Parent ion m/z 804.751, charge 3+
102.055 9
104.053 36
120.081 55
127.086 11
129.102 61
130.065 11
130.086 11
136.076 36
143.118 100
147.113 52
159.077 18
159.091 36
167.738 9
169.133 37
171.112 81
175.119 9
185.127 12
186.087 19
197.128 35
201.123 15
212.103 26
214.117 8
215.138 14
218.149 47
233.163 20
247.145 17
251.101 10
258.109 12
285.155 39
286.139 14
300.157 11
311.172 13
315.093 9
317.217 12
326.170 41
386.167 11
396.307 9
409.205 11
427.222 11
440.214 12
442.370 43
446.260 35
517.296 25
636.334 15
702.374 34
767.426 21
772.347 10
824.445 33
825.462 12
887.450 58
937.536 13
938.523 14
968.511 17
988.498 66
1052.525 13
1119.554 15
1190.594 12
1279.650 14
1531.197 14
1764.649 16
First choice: AVNPVETLLVADAMTGQNAAEVAK
Confidence in the match: 0.99
Runners-up: none
Calculated monoisotopic mass: 2411.2366 Da | Backbone bonds with an ion: 13 of 23 | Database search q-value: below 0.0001
Interpreted peaks:
147.11 → y1
218.15 → y2
317.22 → y3
446.26 → y4
517.30 → y5
702.37 → y7
887.45 → y9
988.50 → y10
1119.55 → y11
171.11 → b2
285.16 → b3
824.45 → b8
937.54 → b9
129.10 → y1-H2O
130.09 → y1-NH3
201.12 → y2-NH3
143.12 → a2
159.08 → int(TG)
169.13 → int(PV-CO)
186.09 → int(GQ)
197.13 → int(PV)
212.10 → int(NP)
214.12 → int(VN)
215.14 → int(TL)
258.11 → int(ADA)
286.14 → int(VAD)
300.16 → int(AEV)
311.17 → int(VNP)
326.17 → int(PVE)
386.17 → int(NAAE)
440.21 → int(NPVE)
102.06 → imm E
104.05 → imm M

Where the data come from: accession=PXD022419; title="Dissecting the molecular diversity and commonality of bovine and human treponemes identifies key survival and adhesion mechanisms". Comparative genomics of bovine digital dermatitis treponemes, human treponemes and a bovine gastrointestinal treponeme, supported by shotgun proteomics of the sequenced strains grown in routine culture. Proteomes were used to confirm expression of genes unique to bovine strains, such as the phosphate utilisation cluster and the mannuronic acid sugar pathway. Conditions of this sample: material: cell pellet. Protease: trypsin. Source instrument: Q Exactive.